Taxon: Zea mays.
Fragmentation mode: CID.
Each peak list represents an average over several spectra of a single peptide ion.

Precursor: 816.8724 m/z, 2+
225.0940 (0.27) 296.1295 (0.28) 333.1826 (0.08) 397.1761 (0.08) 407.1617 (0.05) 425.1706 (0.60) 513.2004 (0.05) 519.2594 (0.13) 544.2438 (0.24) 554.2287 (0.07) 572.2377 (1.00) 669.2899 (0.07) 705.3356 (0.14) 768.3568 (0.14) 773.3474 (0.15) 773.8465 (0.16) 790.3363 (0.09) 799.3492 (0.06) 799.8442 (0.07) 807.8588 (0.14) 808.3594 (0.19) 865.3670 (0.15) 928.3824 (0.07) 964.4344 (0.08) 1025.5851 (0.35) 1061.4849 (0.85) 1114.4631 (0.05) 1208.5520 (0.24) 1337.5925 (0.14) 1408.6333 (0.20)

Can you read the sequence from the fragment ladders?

Neutral mass 1631.730 Da (precursor m/z 816.8724, 2+).

For the y series, read from the C-terminus and start from water plus a proton (19.018):
y ion 333.1826: +314.1648 = a gap that fits K + W (order open)
y ion 519.2594: +186.0768 = W
y ion 705.3356: +186.0762 = W
y ion 865.3670: +160.0314 = a gap that fits C + G (order open)
y ion 964.4344: +99.0674 = V
y ion 1061.4849: +97.0505 = P
y ion 1208.5520: +147.0671 = F
y ion 1337.5925: +129.0405 = E
y ion 1408.6333: +71.0408 = A
Mass difference, last y ion to MH+: 224.10 = a gap that fits H + S (order open)

Reading the b ions from the N-terminus, with a proton (1.007) as the start:
b2 225.0940: +224.0867 = a gap that fits H + S (order open)
b3 296.1295: +71.0355 = A
b4 425.1706: +129.0411 = E
b5 572.2377: +147.0671 = F
b6 669.2899: +97.0522 = P
b7 768.3568: +99.0669 = V
b ion 928.3824: +160.0256 = a gap that fits C + G (order open)
b ion 1114.4631: +186.0807 = W

These singly charged ions give only part of the sequence: <gap 224.0867>AEFPV<gap 160.0256>WW<gap 314.1648>.

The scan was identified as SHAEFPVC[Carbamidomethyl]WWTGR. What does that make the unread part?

SH weighs 224.091, for the gap of 224.0867.
C[Carbamidomethyl] weighs 160.031, for the gap of 160.0256.
TGR weighs 314.170, for the gap of 314.1648.
Peptide mass: 1631.730 Da (calculated).

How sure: 99%
Peak assignments:
333.18 y3+
519.26 y4+
705.34 y5+
865.37 y6+
964.43 y7+
1061.48 y8+
1208.55 y9+
1337.59 y10+
1408.63 y11+
773.35 y12++
225.09 b2+
296.13 b3+
425.17 b4+
572.24 b5+
669.29 b6+
768.36 b7+
928.38 b8+
1114.46 b9+
407.16 b4-H2O+
554.23 b5-H2O+
397.18 a4+
544.24 a5+
807.86 precursor-H2O++
773.85 y12++ isotope
808.36 precursor-H2O++ isotope